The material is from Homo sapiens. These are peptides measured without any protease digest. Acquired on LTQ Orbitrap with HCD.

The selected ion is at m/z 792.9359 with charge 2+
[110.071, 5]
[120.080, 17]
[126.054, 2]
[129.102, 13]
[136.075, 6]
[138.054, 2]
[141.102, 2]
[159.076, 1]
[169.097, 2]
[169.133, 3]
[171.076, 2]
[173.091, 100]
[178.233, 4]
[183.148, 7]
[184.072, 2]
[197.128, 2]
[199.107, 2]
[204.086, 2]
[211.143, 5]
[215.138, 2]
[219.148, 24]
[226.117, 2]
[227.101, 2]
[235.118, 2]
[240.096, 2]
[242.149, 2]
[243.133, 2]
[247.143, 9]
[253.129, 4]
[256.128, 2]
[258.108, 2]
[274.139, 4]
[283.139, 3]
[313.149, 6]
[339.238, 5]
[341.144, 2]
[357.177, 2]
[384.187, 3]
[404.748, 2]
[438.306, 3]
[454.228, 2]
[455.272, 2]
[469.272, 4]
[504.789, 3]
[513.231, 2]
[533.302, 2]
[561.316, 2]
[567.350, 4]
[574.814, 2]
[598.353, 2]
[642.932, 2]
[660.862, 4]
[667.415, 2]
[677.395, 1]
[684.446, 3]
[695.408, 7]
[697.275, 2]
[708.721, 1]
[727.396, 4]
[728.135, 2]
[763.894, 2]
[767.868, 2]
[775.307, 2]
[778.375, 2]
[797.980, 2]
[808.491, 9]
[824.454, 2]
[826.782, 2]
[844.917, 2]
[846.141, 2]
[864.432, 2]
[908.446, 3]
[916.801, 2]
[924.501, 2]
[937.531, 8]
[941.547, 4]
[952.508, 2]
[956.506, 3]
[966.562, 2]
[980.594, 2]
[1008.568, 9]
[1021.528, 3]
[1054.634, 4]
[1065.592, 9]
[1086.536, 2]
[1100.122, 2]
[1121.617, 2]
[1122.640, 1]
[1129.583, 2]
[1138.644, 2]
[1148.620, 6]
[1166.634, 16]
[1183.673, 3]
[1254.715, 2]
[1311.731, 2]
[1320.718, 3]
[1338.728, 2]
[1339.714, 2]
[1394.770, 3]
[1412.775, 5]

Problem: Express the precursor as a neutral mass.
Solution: From (m/z − 1.00728) × 2 we get 1583.857 Da.

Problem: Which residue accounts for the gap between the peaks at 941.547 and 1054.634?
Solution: A residue mass of 113.084, that of leucine or isoleucine (L/I), matches the observed gap of 113.087.

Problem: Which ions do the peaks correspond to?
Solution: 173.091: y2 +PG, 274.139: y3 +T, 1338.728: y13, 247.143: b2 +FV, 684.446: b6, 941.547: b8 +EQ, 1054.634: b9 +I, 1183.673: b10 +E, 1254.715: b11 +A, 1311.731: b12 +G, 1412.775: b13 +T, 256.128: y3-H2O, 313.149: y4-H2O, 384.187: y5-H2O, 513.231: y6-H2O, 1320.718: y13-H2O, 660.862: y13-H2O++, 667.415: b6-NH3, 1166.634: b10-NH3, 1394.770: b13-H2O, 219.148: a2, 159.076: int(GT), 169.133: int(VP-CO), 183.148: int(PI-CO), 197.128: int(VP), 199.107: int(TP), 211.143: int(PI), 215.138: int(IE-CO), 240.096: int(EQ-H2O), 242.149: int(QI), 243.133: int(IE), 258.108: int(EQ), 339.238: int(PIK), 357.177: int(VEQ), 438.306: int(VPIK), 567.350: int(PIKVE), 695.408: int(PIKVEQ), 120.080: imm F

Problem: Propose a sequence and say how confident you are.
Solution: FVPIKVEQIEAGTPG [secure]

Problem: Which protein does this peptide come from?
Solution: Thioredoxin reductase 1, cytoplasmic (TXNRD1, Q16881), residues 401 to 415.

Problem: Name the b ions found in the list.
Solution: b2, b6, b8, b9, b10, b11, b12 and b13.

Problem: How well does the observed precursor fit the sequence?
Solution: The calculated m/z comes out at 792.9352, for an error of +0.8 ppm.

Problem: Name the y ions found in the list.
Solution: y2, y3 and y13.